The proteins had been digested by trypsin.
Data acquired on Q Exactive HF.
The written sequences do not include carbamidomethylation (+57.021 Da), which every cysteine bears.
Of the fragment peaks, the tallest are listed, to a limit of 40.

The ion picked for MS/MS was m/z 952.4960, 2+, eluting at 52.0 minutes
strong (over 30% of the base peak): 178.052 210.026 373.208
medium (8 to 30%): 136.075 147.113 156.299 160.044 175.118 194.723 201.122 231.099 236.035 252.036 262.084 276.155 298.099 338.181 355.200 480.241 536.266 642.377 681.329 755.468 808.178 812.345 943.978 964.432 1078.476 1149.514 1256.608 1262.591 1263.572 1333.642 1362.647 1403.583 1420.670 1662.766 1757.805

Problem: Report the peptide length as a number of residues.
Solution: Residue count: 17.

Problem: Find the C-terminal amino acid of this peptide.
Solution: That is lysine (K).

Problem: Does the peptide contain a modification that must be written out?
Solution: No, there is none to report.

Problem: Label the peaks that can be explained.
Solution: y1 +K 147.113, y2 +E 276.155, y3 +P 373.208, y4 +Y 536.266, y8 964.432, y9 +N 1078.476, y10 +A 1149.514, y11 +I 1262.591, y12 +A 1333.642, y13 +S 1420.670, y15 +LE 1662.766, b6 642.377, b7 +I 755.468, y3-H2O 355.200, parent-NH3++ 943.978, Imm-Y 136.075

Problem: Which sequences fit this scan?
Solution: KLLESAIANAENNYPEK
Posterior probability: 99%